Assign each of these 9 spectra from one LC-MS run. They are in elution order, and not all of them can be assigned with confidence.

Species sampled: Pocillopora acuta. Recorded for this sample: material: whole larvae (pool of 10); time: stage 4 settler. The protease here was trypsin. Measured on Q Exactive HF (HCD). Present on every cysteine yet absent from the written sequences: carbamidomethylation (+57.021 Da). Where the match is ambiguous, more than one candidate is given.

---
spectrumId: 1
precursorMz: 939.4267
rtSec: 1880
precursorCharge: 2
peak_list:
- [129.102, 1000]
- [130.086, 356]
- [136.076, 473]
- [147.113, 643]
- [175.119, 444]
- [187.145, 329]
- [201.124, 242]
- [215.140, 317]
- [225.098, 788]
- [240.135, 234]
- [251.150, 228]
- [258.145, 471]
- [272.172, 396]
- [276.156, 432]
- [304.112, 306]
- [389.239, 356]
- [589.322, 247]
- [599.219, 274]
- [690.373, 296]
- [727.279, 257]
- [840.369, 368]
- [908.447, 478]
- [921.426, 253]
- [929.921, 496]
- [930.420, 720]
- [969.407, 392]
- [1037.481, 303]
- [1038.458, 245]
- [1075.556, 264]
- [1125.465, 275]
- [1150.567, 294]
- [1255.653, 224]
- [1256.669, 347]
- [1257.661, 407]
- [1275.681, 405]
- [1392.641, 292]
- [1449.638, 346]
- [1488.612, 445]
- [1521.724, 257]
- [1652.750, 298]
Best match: HSMNEQLESMTAEIEK picked at isotope +1, probability 0.99
Matched peaks: y1-H2O at 129.102, y1-NH3 at 130.086, y1 at 147.113, b2 at 225.098, y2-H2O at 258.145, y2 at 276.156, y3 at 389.239, y5 at 589.322, b5 at 599.219, y6 at 690.373, b6 at 727.279, b7 at 840.369, y8 at 908.447, precursor-H2O^2 at 929.921, precursor-NH3^2 at 930.420, b8 at 969.407, y9 at 1037.481, y10 at 1150.567, b13 at 1488.612, y13 at 1521.724, y14 at 1652.750

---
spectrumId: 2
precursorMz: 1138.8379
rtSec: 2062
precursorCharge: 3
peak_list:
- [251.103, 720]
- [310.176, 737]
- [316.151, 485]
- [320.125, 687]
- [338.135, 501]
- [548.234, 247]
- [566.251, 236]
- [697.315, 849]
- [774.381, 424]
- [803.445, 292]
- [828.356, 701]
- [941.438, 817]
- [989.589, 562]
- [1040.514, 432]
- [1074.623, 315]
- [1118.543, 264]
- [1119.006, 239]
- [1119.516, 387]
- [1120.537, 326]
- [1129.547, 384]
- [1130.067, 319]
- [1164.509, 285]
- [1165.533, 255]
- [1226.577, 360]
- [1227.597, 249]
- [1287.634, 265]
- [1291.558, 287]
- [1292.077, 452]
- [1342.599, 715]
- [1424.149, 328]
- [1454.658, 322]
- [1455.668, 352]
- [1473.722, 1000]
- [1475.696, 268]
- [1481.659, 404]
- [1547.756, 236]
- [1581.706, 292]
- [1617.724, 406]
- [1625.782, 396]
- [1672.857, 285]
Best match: SYSLDYTTEDGGEFTKYNNGEVLMGNTDYK picked at isotope +3, probability 0.90
Matched peaks: b2 at 251.103, y2 at 310.176, internal-SLD at 316.151, b3-H2O at 320.125, b3 at 338.135, b5-H2O at 548.234, b5 at 566.251, y6 at 697.315, y7 at 828.356, y8 at 941.438, y9 at 1040.514, y20^2 at 1119.006, y20^2 13C at 1119.516, y11 at 1226.577, y13 at 1454.658, y13 13C at 1455.668, y14 at 1617.724

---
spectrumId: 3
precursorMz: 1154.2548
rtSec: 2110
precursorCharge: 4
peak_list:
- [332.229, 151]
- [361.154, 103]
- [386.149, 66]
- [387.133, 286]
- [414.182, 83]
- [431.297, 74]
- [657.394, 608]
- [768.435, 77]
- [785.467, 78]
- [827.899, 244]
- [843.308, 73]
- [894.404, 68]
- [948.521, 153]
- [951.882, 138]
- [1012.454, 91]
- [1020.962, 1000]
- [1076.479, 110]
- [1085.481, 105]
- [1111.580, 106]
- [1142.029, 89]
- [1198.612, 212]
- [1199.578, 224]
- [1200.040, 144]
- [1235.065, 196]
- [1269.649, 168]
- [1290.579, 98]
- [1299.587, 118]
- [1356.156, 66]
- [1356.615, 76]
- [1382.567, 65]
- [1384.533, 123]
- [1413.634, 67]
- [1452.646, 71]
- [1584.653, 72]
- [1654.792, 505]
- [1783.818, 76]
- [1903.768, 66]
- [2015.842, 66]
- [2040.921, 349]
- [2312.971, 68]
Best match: VCTAQCYAGHFSNSGFDLQADLEPCEPCQASYYQPEVGKK picked at isotope +2, probability 0.50; alternatively VCTAQCYAGHFSNSGFDLQ[Deamidated]ADLEPCEPCQASYYQPEVGKK picked at isotope +1, probability 0.35
Matched peaks under the best match: y3 at 332.229, b3 at 361.154, internal-PCQ at 386.149, internal-EPC at 387.133, b4-H2O at 414.182, y4 at 431.297, y6 at 657.394, y14^2 at 827.899, y8 at 948.521, b17^2 at 951.882, y17-NH3^2 at 1012.454, y17^2 at 1020.962, y18-H2O^2 at 1076.479, y18^2 at 1085.481, y9 at 1111.580, y19^2 at 1142.029, y10 at 1198.612, y21^2 at 1235.065, y11 at 1269.649, y22-NH3^2 at 1290.579, b12 at 1382.567, y14 at 1654.792, b18 at 2015.842, y17 at 2040.921

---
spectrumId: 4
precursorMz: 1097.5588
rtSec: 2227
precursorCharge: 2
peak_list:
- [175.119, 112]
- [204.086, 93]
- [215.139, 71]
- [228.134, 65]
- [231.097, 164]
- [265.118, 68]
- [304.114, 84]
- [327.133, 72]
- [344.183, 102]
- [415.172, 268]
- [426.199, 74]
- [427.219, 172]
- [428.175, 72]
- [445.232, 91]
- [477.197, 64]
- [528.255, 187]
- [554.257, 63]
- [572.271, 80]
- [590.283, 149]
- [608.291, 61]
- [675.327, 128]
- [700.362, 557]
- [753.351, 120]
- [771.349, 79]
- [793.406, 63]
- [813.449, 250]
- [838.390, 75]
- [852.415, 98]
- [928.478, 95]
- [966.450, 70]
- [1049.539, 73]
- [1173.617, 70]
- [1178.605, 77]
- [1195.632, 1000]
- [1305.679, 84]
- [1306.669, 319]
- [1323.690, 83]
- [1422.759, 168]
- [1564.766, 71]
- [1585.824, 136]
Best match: TELTYYVQPGLDLPAEQQK picked at isotope +1, probability 0.99
Matched peaks: internal-LT at 215.139, internal-VQ at 228.134, b2 at 231.097, internal-TY at 265.118, internal-YY at 327.133, b3 at 344.183, internal-YYV at 426.199, b4-H2O at 427.219, b4 at 445.232, internal-YYVQ at 554.257, b5-H2O at 590.283, b5 at 608.291, y6 at 700.362, b6-H2O at 753.351, b6 at 771.349, y14^2 at 793.406, y7 at 813.449, b7-H2O at 852.415, y8 at 928.478, y11-NH3 at 1178.605, y11 at 1195.632, y12-H2O at 1305.679, y12-NH3 at 1306.669, y12 at 1323.690, y13 at 1422.759, y14 at 1585.824

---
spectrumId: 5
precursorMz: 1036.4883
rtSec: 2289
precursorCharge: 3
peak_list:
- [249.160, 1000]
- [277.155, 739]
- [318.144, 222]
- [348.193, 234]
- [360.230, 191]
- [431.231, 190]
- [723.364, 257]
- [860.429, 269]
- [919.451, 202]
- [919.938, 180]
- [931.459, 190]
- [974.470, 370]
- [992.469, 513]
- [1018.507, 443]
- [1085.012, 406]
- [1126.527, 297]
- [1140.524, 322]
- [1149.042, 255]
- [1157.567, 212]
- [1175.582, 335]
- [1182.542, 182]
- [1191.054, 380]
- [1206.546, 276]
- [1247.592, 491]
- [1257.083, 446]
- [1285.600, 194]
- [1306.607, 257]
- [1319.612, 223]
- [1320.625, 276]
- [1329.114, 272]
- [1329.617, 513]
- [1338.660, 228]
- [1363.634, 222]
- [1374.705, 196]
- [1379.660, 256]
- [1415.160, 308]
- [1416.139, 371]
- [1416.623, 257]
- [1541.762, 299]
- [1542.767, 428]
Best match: LYATYLEANNDIRDDYPFAHTFDAAAK picked at isotope +2, probability 0.99
Matched peaks: a2 at 249.160, b2 at 277.155, b3 at 348.193, y4 at 360.230, b4-H2O at 431.231, y7 at 723.364, y8 at 860.429, y16^2 at 919.451, y9 at 931.459, y20^2 at 1126.527, y11-H2O at 1157.567, y11 at 1175.582, y21-NH3^2 at 1182.542, y21^2 at 1191.054, y22^2 at 1247.592, y12-H2O at 1320.625, y23^2 at 1329.114, y23^2 13C at 1329.617, y12 at 1338.660, b12-H2O at 1363.634, y24^2 at 1379.660, y25^2 at 1415.160

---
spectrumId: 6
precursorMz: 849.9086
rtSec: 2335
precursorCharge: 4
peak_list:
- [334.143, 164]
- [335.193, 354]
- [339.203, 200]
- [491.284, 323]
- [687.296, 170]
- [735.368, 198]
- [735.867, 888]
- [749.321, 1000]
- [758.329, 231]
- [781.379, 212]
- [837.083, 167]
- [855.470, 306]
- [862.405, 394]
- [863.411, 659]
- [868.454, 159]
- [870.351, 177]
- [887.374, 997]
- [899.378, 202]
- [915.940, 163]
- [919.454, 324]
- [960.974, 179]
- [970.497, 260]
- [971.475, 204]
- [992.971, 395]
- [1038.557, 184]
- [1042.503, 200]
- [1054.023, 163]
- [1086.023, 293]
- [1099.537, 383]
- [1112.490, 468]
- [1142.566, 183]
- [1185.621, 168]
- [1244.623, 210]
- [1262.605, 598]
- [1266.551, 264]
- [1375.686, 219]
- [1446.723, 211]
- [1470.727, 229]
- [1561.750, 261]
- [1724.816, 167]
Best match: GKNEEEAEPQLSVM[Oxidation]LYDALYEDHNIGVSTK picked at isotope +1, probability 0.99
Matched peaks: internal-SVM[Oxidation] at 334.143, y3 at 335.193, internal-PQL at 339.203, y5 at 491.284, b6 at 687.296, b7 at 758.329, y14^2 at 781.379, y22^3 at 837.083, y8 at 855.470, b8-NH3 at 870.351, b8 at 887.374, y16^2 at 919.454, y17-CH4SO^2 at 960.974, y9 at 970.497, y17^2 at 992.971, y18^2 at 1042.503, y19-CH4SO^2 at 1054.023, y19^2 at 1086.023, y10 at 1099.537, b10 at 1112.490, y20^2 at 1142.566, y11 at 1262.605, y12 at 1375.686, y13 at 1446.723, y14 at 1561.750, y15 at 1724.816

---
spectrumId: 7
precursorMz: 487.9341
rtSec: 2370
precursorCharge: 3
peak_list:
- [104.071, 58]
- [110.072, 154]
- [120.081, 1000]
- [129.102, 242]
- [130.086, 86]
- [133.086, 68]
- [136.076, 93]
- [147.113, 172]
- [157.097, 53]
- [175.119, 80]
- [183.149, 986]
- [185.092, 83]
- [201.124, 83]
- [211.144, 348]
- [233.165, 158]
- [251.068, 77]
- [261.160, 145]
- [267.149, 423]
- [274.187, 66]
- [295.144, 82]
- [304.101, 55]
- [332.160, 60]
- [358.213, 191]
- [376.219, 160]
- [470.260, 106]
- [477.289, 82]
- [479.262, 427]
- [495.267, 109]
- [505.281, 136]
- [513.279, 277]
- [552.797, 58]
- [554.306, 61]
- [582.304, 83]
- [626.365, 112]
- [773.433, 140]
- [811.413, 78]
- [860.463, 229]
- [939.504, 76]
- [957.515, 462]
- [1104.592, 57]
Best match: PIFFPSFIHTQK, probability 0.99
Matched peaks: H immonium at 110.072, F immonium at 120.081, y1-H2O at 129.102, y1-NH3 at 130.086, y1 at 147.113, internal-PS-CO at 157.097, a2 at 183.149, internal-PS at 185.092, b2 at 211.144, internal-IF-CO at 233.165, internal-IF at 261.160, internal-FF-CO at 267.149, internal-FF at 295.144, internal-FPS at 332.160, b3 at 358.213, y3 at 376.219, y8-H2O^2 at 470.260, a4 at 477.289, y8^2 at 479.262, y4-H2O at 495.267, b4 at 505.281, y4 at 513.279, y9^2 at 552.797, internal-PSFIH at 582.304, y5 at 626.365, y6 at 773.433, y7 at 860.463, y8-H2O at 939.504, y8 at 957.515, y9 at 1104.592

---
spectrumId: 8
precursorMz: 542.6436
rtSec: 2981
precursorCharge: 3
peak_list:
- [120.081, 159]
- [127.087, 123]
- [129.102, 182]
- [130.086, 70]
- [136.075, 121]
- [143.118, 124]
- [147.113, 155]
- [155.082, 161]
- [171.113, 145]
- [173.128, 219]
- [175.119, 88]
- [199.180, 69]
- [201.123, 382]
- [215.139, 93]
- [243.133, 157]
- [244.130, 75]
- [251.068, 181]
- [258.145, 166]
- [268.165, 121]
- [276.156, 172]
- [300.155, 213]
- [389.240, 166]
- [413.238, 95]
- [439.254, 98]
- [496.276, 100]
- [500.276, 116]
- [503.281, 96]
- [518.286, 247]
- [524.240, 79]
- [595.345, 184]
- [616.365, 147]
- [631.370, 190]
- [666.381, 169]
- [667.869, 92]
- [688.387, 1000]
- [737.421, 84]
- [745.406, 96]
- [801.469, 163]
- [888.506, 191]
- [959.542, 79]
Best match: GPLLDVAASLGLEIEK picked at isotope +1, probability 0.99
Matched peaks: a2 at 127.087, y1-H2O at 129.102, y1-NH3 at 130.086, internal-VA-CO at 143.118, y1 at 147.113, b2 at 155.082, internal-VA at 171.113, internal-SL-CO at 173.128, internal-SL at 201.123, internal-LE-CO at 215.139, internal-LE at 243.133, y2-H2O at 258.145, b3 at 268.165, y2 at 276.156, internal-GLE at 300.155, y3 at 389.240, internal-LGLE at 413.238, internal-PLLD at 439.254, b5 at 496.276, y4-H2O at 500.276, y4 at 518.286, b6 at 595.345, y5 at 631.370, b7 at 666.381, y6 at 688.387, b8 at 737.421, y7 at 801.469, y8 at 888.506, y9 at 959.542

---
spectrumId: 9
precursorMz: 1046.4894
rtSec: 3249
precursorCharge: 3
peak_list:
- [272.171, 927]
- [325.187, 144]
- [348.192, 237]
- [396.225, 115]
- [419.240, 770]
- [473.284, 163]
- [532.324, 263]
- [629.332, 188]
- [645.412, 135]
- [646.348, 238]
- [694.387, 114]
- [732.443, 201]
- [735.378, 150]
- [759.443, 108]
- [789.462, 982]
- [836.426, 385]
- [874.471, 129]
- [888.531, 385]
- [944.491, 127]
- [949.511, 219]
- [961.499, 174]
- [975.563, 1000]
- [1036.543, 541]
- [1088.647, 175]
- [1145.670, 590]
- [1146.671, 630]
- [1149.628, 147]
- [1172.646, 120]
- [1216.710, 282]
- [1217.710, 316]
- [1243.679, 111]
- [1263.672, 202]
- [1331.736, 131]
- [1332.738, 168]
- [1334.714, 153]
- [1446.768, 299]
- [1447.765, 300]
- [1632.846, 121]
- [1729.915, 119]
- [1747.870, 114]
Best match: SMFDFDDYADTVPINAANLSITFDAVQR picked at isotope +1, probability 0.85
Matched peaks: y4 at 473.284, y6 at 735.378, y7 at 836.426, y8 at 949.511, y9 at 1036.543, y10 at 1149.628, y11 at 1263.672, y12 at 1334.714, y16 at 1729.915